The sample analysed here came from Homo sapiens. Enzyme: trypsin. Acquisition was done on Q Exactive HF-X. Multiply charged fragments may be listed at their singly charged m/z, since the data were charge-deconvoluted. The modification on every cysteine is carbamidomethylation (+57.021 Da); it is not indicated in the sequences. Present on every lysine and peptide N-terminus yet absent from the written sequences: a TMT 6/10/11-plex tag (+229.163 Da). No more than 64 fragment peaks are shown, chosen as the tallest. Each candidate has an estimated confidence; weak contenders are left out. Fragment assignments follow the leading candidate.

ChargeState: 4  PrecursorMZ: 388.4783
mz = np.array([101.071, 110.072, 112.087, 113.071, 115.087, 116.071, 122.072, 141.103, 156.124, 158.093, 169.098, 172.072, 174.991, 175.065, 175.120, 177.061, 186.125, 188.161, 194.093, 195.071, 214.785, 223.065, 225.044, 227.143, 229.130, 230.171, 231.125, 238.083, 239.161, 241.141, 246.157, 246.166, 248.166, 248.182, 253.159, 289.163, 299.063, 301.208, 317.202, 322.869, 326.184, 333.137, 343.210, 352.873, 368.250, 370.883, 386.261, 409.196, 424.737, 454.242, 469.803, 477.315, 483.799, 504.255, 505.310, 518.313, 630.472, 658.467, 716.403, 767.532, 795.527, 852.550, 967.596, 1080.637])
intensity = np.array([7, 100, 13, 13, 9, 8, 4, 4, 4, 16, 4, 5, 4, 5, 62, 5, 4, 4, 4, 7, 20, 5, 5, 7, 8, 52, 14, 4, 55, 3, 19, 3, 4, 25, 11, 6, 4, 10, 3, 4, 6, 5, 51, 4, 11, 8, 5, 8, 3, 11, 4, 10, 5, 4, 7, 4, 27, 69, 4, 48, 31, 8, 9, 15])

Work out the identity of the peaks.
ion	m/z
y1 +R	175.12
y2 +A	246.16
y3 +P	343.21
b1 +A	301.21
b2 +K	658.47
b3 +H	795.53
b4 +G	852.55
b5^2 +N	483.80
b5^3	322.87
b6 +N	1080.64
y1-NH3	158.09
y2-NH3	229.13
y3-NH3	326.18
y4-NH3	454.24
a2	630.47
a3	767.53
int PA-CO	141.10
int PA	169.10
int GN	172.07
immonium Q	101.07
immonium H	110.07
immonium R-NH3	112.09
intact tag	230.17

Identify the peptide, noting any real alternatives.
AKHGNNQPAR
Chance of being right: 0.99
Alternative assignments: n/a

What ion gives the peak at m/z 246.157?
m/z 246.157 is assigned as y2, that is, the last 2 residues (AR), charge 1+.